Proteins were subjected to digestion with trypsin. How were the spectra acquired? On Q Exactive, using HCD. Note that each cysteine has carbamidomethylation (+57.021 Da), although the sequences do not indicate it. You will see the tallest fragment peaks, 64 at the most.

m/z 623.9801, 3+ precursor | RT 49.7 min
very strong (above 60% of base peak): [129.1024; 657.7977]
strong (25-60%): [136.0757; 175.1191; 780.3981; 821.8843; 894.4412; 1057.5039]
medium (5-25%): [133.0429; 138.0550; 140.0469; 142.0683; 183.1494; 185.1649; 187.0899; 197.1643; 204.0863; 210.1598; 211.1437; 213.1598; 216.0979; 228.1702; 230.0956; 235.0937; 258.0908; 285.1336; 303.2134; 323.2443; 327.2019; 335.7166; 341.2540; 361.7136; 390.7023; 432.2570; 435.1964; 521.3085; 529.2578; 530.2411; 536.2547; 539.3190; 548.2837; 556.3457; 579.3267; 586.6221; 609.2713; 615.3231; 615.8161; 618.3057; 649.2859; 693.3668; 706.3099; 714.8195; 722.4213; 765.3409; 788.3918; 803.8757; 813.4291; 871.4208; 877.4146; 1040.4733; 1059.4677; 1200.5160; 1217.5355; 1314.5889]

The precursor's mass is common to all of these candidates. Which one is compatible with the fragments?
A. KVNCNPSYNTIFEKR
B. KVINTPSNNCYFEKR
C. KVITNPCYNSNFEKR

Pick C, KVITNPCYNSNFEKR. Count the b and y ions that match: 7 for A, 15 for B and 23 for C.

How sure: near certain, 99%
Peaks accounted for:
175.1191: y1
303.2134: y2
432.2570: y3
579.3267: y4
693.3668: y5
780.3981: y6
390.7023: y6²⁺
894.4412: y7
1057.5039: y8
529.2578: y8²⁺
1217.5355: y9
609.2713: y9²⁺
1314.5889: y10
657.7977: y10²⁺
714.8195: y11²⁺
765.3409: y12²⁺
821.8843: y13²⁺
871.4208: y14²⁺
228.1702: b2
341.2540: b3
556.3457: b5
327.2019: b6²⁺
813.4291: b7
877.4146: y7-NH3
1040.4733: y8-NH3
1200.5160: y9-NH3
649.2859: y10-NH3²⁺
706.3099: y11-NH3²⁺
210.1598: b2-H2O
211.1437: b2-NH3
323.2443: b3-H2O
539.3190: b5-NH3
618.3057: p-NH3³⁺
185.1649: internal VI-CO
213.1598: internal VI
216.0979: internal TN
230.0956: internal PC-CO
258.0908: internal PC
133.0429: imm. C(cam)
136.0757: imm. Y